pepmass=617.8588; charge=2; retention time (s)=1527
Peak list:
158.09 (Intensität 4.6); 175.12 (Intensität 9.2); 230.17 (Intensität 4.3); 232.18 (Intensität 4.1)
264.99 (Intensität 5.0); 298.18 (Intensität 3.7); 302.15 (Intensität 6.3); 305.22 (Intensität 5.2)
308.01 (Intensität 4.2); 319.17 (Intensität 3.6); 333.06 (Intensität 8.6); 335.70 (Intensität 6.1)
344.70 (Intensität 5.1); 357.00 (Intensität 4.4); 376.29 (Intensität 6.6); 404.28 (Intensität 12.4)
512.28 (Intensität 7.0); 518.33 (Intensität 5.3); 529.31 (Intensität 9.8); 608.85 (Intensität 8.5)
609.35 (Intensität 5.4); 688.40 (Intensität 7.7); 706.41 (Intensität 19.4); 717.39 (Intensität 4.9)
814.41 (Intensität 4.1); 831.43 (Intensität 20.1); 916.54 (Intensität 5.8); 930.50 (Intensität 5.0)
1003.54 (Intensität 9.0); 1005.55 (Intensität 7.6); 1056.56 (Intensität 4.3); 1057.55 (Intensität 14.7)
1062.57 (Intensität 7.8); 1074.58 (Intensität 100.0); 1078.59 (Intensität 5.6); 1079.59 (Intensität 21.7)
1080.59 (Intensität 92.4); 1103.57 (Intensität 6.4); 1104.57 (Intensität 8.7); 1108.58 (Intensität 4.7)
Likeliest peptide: [TMTpro]-VNTSPISGR (near certain, 99%)
Modified residues: a TMTpro tag on the N-terminus
Formula: C46[13C]7H92N14[15N]2O17
Calculated mass: 1233.7002 Da
Precursor mass error: +2.3 ppm
Matched intensity: 31%
Bonds covered: 5 of 8
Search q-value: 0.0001
From protein: Titin (Ttn, A2ASS6)
Residues: 29595-29603
Taxon: Mus musculus
Order taken from the database: T3-S4, P5-I6, S7-G8
Identified fragments:
  158.09 y1-NH3
  175.12 y1
  298.18 int. SPI
  302.15 y3-NH3
  305.22 tag ion
  319.17 y3
  376.29 a1
  404.28 b1
  512.28 y5-NH3
  518.33 b2
  529.31 y5
  608.85 precursor-H2O++
  609.35 precursor-NH3++
  688.40 b4-H2O
  706.41 b4
  717.39 y7
  814.41 y8-NH3
  831.43 y8
  916.54 b6

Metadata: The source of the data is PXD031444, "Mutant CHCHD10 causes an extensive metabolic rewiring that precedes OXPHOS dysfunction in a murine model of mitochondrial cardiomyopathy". The analysed material came from Mus musculus. The study asks how mutant CHCHD10 drives metabolic rewiring and the mitochondrial integrated stress response in the heart before bioenergetic failure. Heart tissue from CHCHD10 knock-in mutant mice and wild-type controls was profiled by proteomics. Sample details: material: heart. The protein sample was treated with trypsin for digestion. Recorded with HCD fragmentation (instrument: Orbitrap Fusion Lumos).